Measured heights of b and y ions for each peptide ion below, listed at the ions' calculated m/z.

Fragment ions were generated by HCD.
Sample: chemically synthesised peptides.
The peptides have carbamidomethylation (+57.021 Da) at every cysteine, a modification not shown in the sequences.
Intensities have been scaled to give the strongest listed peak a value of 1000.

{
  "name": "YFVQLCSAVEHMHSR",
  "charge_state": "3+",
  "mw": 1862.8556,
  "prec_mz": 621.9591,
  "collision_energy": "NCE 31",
  "mass": [175.119, 262.151, 311.139, 399.210, 410.207, 448.214, 527.248, 530.250, 607.264, 663.806, 667.309, 727.835, 777.369, 796.352, 850.903, 895.420, 966.457, 1053.489, 1213.520, 1326.604],
  "abundance": [642, 226, 1000, 396, 94, 151, 170, 321, 585, 660, 547, 264, 472, 623, 94, 415, 302, 415, 302, 151],
  "ann": ["y1", "y2", "b2", "y3", "b3", "y7^2+", "y9^2+", "y4", "y10^2+", "y11^2+", "y5", "y12^2+", "y13^2+", "y6", "y14^2+", "y7", "y8", "y9", "y10", "y11"]
}

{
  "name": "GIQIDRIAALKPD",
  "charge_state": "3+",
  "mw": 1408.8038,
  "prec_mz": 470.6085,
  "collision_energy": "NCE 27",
  "mass": [171.113, 231.098, 272.160, 299.171, 342.195, 359.193, 442.272, 472.277, 499.785, 543.314, 556.327, 614.351, 620.356, 683.383, 796.468, 883.536],
  "abundance": [240, 1000, 10, 120, 20, 110, 50, 40, 220, 130, 610, 70, 980, 50, 20, 20],
  "ann": ["b2", "y2", "y5^2+", "b3", "b6^2+", "y3", "y8^2+", "y4", "y9^2+", "y5", "y10^2+", "y6", "y11^2+", "b6", "b7", "y8"]
}

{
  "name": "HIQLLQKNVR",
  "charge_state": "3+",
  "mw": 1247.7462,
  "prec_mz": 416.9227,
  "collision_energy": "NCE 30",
  "mass": [175.119, 251.150, 258.666, 274.187, 379.209, 388.230, 435.780, 492.293, 499.809, 516.325, 556.351, 605.377, 644.384, 733.436, 757.468, 870.552],
  "abundance": [154, 264, 44, 121, 527, 593, 77, 1000, 132, 769, 209, 286, 681, 88, 165, 88],
  "ann": ["y1", "b2", "y4^2+", "y2", "b3", "y3", "y7^2+", "b4", "y8^2+", "y4", "y9^2+", "b5", "y5", "b6", "y6", "y7"]
}

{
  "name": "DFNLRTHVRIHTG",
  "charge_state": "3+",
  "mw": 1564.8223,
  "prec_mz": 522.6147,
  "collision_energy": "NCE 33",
  "mass": [177.087, 263.103, 314.146, 341.703, 377.146, 410.233, 427.230, 442.722, 460.757, 492.257, 538.807, 570.307, 583.331, 595.349, 626.849, 646.331, 652.371, 682.399, 695.379, 725.905, 747.378, 819.458, 884.437],
  "abundance": [710, 170, 60, 20, 50, 50, 20, 90, 40, 100, 90, 260, 110, 260, 130, 40, 1000, 190, 770, 50, 30, 30, 30],
  "ann": ["y2", "b2", "y3", "y6^2+", "b3", "y7^2+", "y4", "b7^2+", "y8^2+", "b8^2+", "y9^2+", "b9^2+", "y5", "y10^2+", "b10^2+", "b5", "y11^2+", "y6", "b11^2+", "y12^2+", "b6", "y7", "b7"]
}

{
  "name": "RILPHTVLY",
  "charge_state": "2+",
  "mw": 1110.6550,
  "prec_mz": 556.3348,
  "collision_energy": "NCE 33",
  "mass": [182.081, 270.192, 295.165, 309.198, 359.722, 383.277, 409.256, 465.798, 480.329, 617.388, 718.436, 729.393, 817.504],
  "abundance": [56, 11, 101, 449, 1000, 146, 292, 124, 101, 135, 45, 11, 56],
  "ann": ["y1", "b2", "y2", "b5^2+", "b6^2+", "b3", "b7^2+", "b8^2+", "b4", "b5", "b6", "y6", "b7"]
}

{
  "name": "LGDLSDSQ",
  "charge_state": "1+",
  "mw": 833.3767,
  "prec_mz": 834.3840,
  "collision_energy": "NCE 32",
  "mass": [147.076, 171.113, 234.108, 286.140, 349.135, 399.224, 436.167, 486.256, 549.251, 601.283, 688.315, 721.300],
  "abundance": [170, 50, 290, 1000, 50, 100, 110, 110, 40, 130, 60, 30],
  "ann": ["y1", "b2", "y2", "b3", "y3", "b4", "y4", "b5", "y5", "b6", "b7", "y7"]
}

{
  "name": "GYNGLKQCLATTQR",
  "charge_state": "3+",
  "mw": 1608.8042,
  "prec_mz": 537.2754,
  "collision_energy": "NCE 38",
  "mass": [175.119, 221.092, 303.178, 335.135, 381.201, 392.156, 404.225, 489.245, 505.273, 553.293, 576.310, 609.835, 633.336, 638.346, 689.394, 695.367, 761.394, 849.425, 921.425, 977.483, 1105.578],
  "abundance": [310, 183, 99, 42, 28, 42, 268, 28, 690, 127, 1000, 14, 14, 42, 253, 70, 85, 366, 56, 352, 99],
  "ann": ["y1", "b2", "y2", "b3", "b7^2+", "b4", "y3", "y8^2+", "y4", "y9^2+", "y5", "y10^2+", "b6", "y11^2+", "y6", "y12^2+", "b7", "y7", "b8", "y8", "y9"]
}

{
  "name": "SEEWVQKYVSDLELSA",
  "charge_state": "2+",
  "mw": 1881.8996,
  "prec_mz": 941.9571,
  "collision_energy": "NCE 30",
  "mass": [177.087, 217.082, 290.171, 346.124, 419.214, 525.748, 532.204, 575.282, 618.798, 631.272, 676.312, 732.854, 734.357, 759.331, 797.375, 887.426, 897.433, 1050.489, 1124.583, 1149.557, 1236.589, 1252.642, 1351.616, 1464.701, 1593.743],
  "abundance": [800, 660, 330, 1000, 80, 160, 680, 230, 50, 540, 600, 110, 60, 240, 90, 170, 50, 500, 60, 560, 130, 60, 440, 90, 180],
  "ann": ["y2", "b2", "y3", "b3", "y4", "b8^2+", "b4", "b9^2+", "b10^2+", "b5", "b11^2+", "b12^2+", "y7", "b6", "b13^2+", "b7", "b15^2+", "b8", "y10", "b9", "b10", "y11", "b11", "b12", "b13"]
}

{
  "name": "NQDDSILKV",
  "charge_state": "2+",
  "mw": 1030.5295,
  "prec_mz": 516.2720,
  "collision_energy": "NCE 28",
  "mass": [118.086, 243.109, 246.181, 358.136, 359.265, 459.251, 472.349, 473.163, 559.381, 560.195, 673.279, 674.408, 786.363, 789.435, 917.494],
  "abundance": [130, 380, 720, 50, 320, 90, 90, 40, 160, 50, 60, 280, 60, 1000, 70],
  "ann": ["y1", "b2", "y2", "b3", "y3", "y8^2+", "y4", "b4", "y5", "b5", "b6", "y6", "b7", "y7", "y8"]
}

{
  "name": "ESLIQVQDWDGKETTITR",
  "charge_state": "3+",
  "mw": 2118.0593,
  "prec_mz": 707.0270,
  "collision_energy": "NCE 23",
  "mass": [217.082, 330.166, 443.250, 453.256, 490.298, 510.770, 571.309, 591.346, 603.809, 661.323, 670.377, 720.389, 725.352, 774.886, 838.916, 895.458, 905.505, 913.463, 952.000, 995.516, 1206.611],
  "abundance": [53, 145, 66, 39, 26, 39, 26, 26, 66, 145, 26, 39, 460, 658, 1000, 355, 39, 26, 92, 26, 26],
  "ann": ["b2", "b3", "b4", "y8^2+", "y4", "y9^2+", "b5", "y5", "y10^2+", "y11^2+", "b6", "y6", "y12^2+", "y13^2+", "y14^2+", "y15^2+", "y8", "b8", "y16^2+", "y17^2+", "y10"]
}